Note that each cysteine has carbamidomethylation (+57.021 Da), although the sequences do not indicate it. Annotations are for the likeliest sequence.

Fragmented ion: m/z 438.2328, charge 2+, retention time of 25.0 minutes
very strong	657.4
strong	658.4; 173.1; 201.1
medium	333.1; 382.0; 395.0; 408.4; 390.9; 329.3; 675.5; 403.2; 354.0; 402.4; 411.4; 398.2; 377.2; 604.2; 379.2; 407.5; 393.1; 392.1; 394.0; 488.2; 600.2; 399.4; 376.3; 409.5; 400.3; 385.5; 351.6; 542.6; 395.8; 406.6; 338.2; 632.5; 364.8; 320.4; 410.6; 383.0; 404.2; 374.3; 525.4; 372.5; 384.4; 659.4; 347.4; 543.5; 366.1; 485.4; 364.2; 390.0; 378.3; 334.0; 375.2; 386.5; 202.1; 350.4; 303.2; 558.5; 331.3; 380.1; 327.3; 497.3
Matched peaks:
y3 +GTR 333.1
y7 675.5
y7++ 338.2
b2 +LS 201.1
b7 600.2
a2 173.1
Candidate sequences:
1. LSIDGGGTR: 60%
2. SLAQEATR: 15%
The evidence is split between these peptides.

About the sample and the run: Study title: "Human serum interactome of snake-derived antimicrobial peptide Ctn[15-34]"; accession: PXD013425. Organism: Homo sapiens. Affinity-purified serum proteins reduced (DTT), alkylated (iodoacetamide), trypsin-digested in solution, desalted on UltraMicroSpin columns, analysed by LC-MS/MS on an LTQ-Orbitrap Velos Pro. Recorded for this sample: material: serum; extract: affinity purification. Digested with trypsin. How were the spectra acquired? On LTQ Orbitrap Velos, using CID. Low-resolution MS/MS; allow 0.5 m/z on fragment masses.